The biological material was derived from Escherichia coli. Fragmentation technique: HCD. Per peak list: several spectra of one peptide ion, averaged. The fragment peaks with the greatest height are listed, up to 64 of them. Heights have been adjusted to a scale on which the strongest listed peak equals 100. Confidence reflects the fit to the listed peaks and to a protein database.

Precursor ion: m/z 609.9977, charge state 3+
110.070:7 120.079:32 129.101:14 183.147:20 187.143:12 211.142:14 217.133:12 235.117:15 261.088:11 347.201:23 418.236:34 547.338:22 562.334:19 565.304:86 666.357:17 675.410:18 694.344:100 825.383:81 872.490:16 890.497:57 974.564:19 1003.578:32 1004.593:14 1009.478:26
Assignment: ITPHIISQIMEFAATR (99%)
Calculated monoisotopic mass: 1826.9713 Da
What each peak is:
110.070 7 imm H
120.079 32 imm F
129.101 14 none
183.147 20 none
187.143 12 a2
211.142 14 none
217.133 12 none
235.117 15 internal PH
261.088 11 internal ME
347.201 23 y3
418.236 34 y4
547.338 22 none
562.334 19 b5
565.304 86 y5
666.357 17 none
675.410 18 b6
694.344 100 y6
825.383 81 y7
872.490 16 b8-H2O
890.497 57 b8
974.564 19 none
1003.578 32 b9
1004.593 14 b9+i
1009.478 26 none